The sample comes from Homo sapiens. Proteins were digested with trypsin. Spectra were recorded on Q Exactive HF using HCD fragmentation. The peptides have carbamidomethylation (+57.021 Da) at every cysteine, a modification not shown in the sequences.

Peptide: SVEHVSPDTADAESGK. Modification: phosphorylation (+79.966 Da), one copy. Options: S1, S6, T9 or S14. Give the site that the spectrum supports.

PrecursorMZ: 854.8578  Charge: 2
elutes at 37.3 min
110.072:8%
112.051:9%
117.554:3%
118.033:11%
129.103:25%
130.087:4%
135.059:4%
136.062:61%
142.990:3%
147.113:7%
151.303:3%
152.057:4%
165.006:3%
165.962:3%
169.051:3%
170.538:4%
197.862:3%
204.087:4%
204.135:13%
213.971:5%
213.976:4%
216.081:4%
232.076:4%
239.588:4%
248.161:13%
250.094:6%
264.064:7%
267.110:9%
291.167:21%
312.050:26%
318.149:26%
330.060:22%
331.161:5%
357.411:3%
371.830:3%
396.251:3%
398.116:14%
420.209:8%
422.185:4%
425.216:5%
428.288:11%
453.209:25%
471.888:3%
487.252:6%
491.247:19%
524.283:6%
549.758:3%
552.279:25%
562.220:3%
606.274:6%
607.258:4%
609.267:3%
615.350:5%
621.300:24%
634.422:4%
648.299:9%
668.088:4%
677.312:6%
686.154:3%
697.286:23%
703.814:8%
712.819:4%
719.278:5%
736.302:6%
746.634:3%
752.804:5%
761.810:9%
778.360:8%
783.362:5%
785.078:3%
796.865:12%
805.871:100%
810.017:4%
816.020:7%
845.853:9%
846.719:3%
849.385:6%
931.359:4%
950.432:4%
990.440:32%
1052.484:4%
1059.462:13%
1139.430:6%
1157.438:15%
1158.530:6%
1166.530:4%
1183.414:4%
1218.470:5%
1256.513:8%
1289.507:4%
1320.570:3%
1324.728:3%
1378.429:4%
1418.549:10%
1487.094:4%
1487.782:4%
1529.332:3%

Localization to S6 is in line with b6 at 719.278, y8 at 778.360 and y10 at 990.440; localization to T9 is not. ion(s): b4 at 453.209, b5 at 552.279 and y13²⁺ at 697.286 | fits: S6 | does not fit: S1. The ion evidence from y3 at 291.167, y5 at 491.247 and y10 at 990.440 matches a modified S6 and not a modification on S14. The site is S6, and the peptide is written SVEHVS[Phospho]PDTADAESGK.

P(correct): 99%
Annotated peaks:
imm(H): 110.072
y1-H2O: 129.103
y1-NH3: 130.087
y1: 147.113
y2: 204.135
internal EH: 267.110
y3: 291.167
y4: 420.209
a4: 425.216
b4: 453.209
y5: 491.247
a5: 524.283
b5: 552.279
y6: 606.274
b6-H3PO4: 621.300
y13-H3PO4²⁺: 648.299
y7: 677.312
y13²⁺: 697.286
y14-H3PO4²⁺: 712.819
b6: 719.278
y14-H2O²⁺: 752.804
y14²⁺: 761.810
y8: 778.360
prec-H3PO4²⁺: 805.871
prec-H2O²⁺: 845.853
b8: 931.359
y10: 990.440
y11-H3PO4: 1059.462
y11-H2O: 1139.430
y11: 1157.438
y12-H3PO4: 1158.530
b11: 1218.470
y12: 1256.513
b12: 1289.507
b13-H3PO4: 1320.570
b13: 1418.549